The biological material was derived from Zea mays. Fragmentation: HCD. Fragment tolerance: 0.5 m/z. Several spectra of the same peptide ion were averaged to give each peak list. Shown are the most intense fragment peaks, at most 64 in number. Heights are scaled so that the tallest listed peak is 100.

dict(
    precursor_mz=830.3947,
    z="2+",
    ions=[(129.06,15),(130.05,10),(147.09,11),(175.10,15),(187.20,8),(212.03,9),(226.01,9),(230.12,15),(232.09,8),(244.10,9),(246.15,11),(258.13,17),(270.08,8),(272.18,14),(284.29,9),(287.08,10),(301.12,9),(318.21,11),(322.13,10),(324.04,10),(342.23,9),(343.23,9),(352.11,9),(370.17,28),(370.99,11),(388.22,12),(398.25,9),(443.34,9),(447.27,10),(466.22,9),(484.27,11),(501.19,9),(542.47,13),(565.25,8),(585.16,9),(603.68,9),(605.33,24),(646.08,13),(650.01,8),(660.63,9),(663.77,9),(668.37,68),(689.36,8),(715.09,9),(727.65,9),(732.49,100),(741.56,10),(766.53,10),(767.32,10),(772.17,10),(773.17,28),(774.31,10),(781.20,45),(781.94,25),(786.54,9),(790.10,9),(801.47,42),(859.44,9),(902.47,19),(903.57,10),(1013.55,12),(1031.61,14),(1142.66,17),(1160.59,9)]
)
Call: DNGTIQETPVSAENGK
Conf.: secure
Bond coverage: 13 of 15
Annotated peaks: 147.09 y1, 318.21 y3, 447.27 y4, 605.33 y6, 801.47 y8, 902.47 y9, 1031.61 y10, 773.17 y15^2, 230.12 b2, 287.08 b3, 388.22 b4, 501.19 b5, 859.44 b8, 1142.66 b11, 129.06 y1-H2O, 187.20 y2-NH3, 1013.55 y10-H2O, 212.03 b2-H2O, 270.08 b3-NH3, 370.17 b4-H2O, 484.27 b5-NH3, 903.57 y9 isotope